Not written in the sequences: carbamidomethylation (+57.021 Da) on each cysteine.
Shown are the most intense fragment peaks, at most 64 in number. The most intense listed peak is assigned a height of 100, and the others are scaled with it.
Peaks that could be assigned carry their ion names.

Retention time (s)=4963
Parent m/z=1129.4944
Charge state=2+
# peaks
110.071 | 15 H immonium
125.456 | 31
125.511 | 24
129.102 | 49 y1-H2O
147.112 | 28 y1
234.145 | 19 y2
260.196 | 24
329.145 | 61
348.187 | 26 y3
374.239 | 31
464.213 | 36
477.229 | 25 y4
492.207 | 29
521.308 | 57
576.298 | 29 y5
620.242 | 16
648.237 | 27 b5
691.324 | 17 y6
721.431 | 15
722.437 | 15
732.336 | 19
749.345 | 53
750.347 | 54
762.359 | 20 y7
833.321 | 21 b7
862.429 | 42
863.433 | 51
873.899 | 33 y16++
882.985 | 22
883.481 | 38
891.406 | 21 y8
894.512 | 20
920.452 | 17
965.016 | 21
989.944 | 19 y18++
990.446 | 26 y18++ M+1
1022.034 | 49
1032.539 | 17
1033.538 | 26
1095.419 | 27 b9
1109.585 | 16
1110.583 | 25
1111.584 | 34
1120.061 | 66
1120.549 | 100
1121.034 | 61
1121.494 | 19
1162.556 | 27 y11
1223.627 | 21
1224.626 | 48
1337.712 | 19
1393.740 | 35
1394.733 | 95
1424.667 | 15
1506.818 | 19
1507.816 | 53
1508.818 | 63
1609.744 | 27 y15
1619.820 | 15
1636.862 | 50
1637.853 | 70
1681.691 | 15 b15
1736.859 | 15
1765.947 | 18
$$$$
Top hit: YDTMHGQFDGTIEADVENSK isolated at M+1
Confidence in the match: strong
Modified residues: none
Calculated monoisotopic mass: 2255.9641 Da
Intensity explained: 22%
Backbone bonds with an ion: 13 of 19
Observed mass: 2256.974 Da (M+1 peak)
Apparently also in the isolation window: VDNYKELGLNSETATVFNLK (2+, m/z 1128.08): y2 = 260.20 | b3 = 329.15 | y3 = 374.24 | b4 = 492.21 | y4 = 521.31 | b6 = 749.35 | b7 = 862.43 | b9 = 1032.54 | y10 = 1109.59 | y11 = 1223.63 | y14 = 1506.82

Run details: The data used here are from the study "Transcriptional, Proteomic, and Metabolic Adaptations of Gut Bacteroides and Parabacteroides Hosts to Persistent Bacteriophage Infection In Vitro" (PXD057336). Digestion enzyme: trypsin. Peptides were fragmented with HCD and the spectra were recorded on Orbitrap Exploris 480.